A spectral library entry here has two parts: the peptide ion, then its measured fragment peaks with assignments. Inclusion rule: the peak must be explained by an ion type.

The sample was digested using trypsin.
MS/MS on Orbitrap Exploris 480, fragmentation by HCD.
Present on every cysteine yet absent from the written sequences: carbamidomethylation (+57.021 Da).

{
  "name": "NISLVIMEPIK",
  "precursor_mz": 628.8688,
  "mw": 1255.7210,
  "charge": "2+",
  "peaks": {"129.102": [9, "y1-H2O"], "130.086": [3, "y1-NH3"], "147.113": [12, "y1"], "173.128": [5, "internal IS-CO"], "183.113": [13, "internal IS-H2O"], "183.149": [6, "internal PI-CO"], "185.165": [3, "internal LV-CO"], "199.108": [1, "internal EP-CO"], "200.139": [100, "a2"], "201.124": [10, "internal IS"], "211.108": [4, "b2-NH3"], "211.144": [5, "internal PI"], "213.160": [4, "internal LV"], "217.137": [2, "internal IM-CO"], "227.103": [2, "internal EP"], "228.134": [28, "b2"], "245.132": [2, "internal IM"], "260.197": [4, "y2"], "261.091": [3, "internal ME"], "282.181": [1, "internal SLV-H2O"], "297.156": [17, "b3-H2O"], "298.140": [2, "b3-NH3"], "300.192": [11, "internal SLV"], "315.166": [6, "b3"], "326.244": [1, "internal LVI"], "339.238": [2, "y3-H2O"], "344.199": [1, "internal VIM"], "357.249": [45, "y3"], "358.140": [2, "internal MEP"], "374.174": [3, "internal IME"], "410.238": [8, "b4-H2O"], "413.276": [6, "internal ISLV"], "428.250": [2, "b4"], "468.281": [10, "y4-H2O"], "471.225": [3, "internal IMEP"], "473.243": [2, "internal VIME"], "486.292": [8, "y4"], "527.320": [2, "b5"], "617.332": [15, "y5"], "730.416": [22, "y6"], "829.484": [21, "y7"], "942.568": [10, "y8"], "1029.601": [44, "y9"]}
}
ID confidence: 99%

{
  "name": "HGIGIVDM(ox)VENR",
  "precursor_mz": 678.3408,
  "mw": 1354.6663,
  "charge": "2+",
  "peaks": {"110.071": [100, "imm. H"], "112.087": [3, "imm. R-NH3"], "143.118": [6, "internal GI-CO"], "158.092": [2, "y1-NH3"], "167.093": [9, "a2"], "171.113": [2, "internal GI"], "175.119": [19, "y1"], "195.088": [73, "b2"], "228.135": [3, "internal GIG"], "272.136": [3, "y2-NH3"], "280.177": [5, "a3"], "289.162": [13, "y2"], "290.161": [24, "b3-H2O"], "308.172": [25, "b3"], "365.193": [12, "b4"], "418.204": [2, "y3"], "450.282": [9, "a5"], "478.277": [14, "b5"], "517.273": [3, "y4"], "549.351": [4, "a6"], "577.345": [5, "b6"], "600.310": [19, "y5-CH4SO"], "646.341": [43, "precursor-CH4SO++"], "664.309": [9, "y5"], "669.339": [33, "precursor-H2O++"], "692.372": [7, "b7"], "715.336": [10, "y6-CH4SO"], "779.334": [7, "y6"], "814.405": [19, "y7-CH4SO"], "839.409": [2, "b8"], "878.403": [13, "y7"], "927.489": [7, "y8-CH4SO"], "984.510": [42, "y9-CH4SO"], "991.488": [4, "y8"], "1003.522": [2, "b10-CH4SO"], "1048.509": [21, "y9"], "1097.595": [25, "y10-CH4SO"], "1154.615": [41, "y11-CH4SO"], "1161.592": [12, "y10"], "1218.614": [19, "y11"]}
}
ID confidence: 99%

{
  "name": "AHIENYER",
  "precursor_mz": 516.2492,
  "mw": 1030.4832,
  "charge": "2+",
  "peaks": {"110.071": [28, "imm. H"], "112.087": [2, "imm. R-NH3"], "136.076": [5, "imm. Y"], "158.092": [3, "y1-NH3"], "175.119": [25, "y1"], "181.108": [26, "a2"], "209.103": [93, "b2"], "215.139": [3, "internal IE-CO"], "223.156": [12, "internal HI-CO"], "243.134": [6, "internal IE"], "244.093": [2, "internal EN"], "251.151": [8, "internal HI"], "287.136": [3, "y2-NH3"], "304.161": [1, "y2"], "304.178": [1, "b3-H2O"], "322.187": [12, "b3"], "357.178": [3, "internal IEN"], "407.158": [2, "internal ENY"], "450.198": [2, "y3-NH3"], "451.231": [2, "b4"], "467.225": [3, "y3"], "480.730": [29, "y7++"], "507.245": [1, "precursor-H2O++"], "507.736": [1, "precursor-NH3++"], "520.239": [1, "internal IENY"], "564.242": [4, "y4-NH3"], "581.268": [16, "y4"], "692.299": [5, "y5-H2O"], "710.310": [58, "y5"], "805.385": [1, "y6-H2O"], "806.369": [3, "y6-NH3"], "823.394": [100, "y6"], "960.449": [2, "y7"]}
}
ID confidence: 99%

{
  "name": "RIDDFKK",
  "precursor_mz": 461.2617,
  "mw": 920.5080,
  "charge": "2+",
  "peaks": {"112.087": [2, "imm. R-NH3"], "120.081": [9, "imm. F"], "129.102": [99, "y1-H2O"], "130.086": [34, "y1-NH3"], "147.113": [39, "y1"], "257.198": [2, "y2-H2O"], "270.193": [1, "b2"], "275.208": [7, "y2"], "385.219": [15, "b3"], "422.276": [13, "y3"], "452.255": [4, "precursor-H2O++"], "452.751": [5, "precursor-NH3++"], "483.219": [10, "b4-NH3"], "500.246": [100, "b4"], "537.303": [2, "y4"], "619.320": [4, "a5"], "630.291": [3, "b5-NH3"], "647.314": [30, "b5"], "758.383": [9, "b6-NH3"], "775.409": [47, "b6"]}
}
ID confidence: 99%